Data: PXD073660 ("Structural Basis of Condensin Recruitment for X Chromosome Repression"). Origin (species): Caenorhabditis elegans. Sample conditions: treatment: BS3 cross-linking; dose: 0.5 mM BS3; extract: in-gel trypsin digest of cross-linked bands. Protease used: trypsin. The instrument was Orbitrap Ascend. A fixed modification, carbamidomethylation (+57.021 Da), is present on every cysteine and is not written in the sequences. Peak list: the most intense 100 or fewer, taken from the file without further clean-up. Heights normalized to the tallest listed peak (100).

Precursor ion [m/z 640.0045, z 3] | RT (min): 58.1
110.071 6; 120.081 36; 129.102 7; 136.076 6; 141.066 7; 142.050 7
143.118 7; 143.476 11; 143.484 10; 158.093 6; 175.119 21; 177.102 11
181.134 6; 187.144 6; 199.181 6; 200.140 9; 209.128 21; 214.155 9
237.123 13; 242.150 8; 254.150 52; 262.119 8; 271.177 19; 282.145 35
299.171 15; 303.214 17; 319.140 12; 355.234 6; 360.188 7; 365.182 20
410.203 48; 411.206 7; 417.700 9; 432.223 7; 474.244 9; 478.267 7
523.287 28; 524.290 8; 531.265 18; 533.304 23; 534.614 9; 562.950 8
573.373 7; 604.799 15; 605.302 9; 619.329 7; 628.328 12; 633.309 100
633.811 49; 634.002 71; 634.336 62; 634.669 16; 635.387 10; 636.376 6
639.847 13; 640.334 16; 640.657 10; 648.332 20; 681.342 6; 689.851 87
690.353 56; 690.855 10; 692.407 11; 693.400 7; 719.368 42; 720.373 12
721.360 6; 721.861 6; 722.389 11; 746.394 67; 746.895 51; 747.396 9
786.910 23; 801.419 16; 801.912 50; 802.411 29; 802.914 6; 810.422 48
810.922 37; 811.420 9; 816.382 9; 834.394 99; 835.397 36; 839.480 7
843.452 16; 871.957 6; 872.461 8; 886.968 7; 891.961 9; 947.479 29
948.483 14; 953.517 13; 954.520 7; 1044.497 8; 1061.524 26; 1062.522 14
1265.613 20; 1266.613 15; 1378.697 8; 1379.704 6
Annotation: no assignments
Peptide matches: unidentified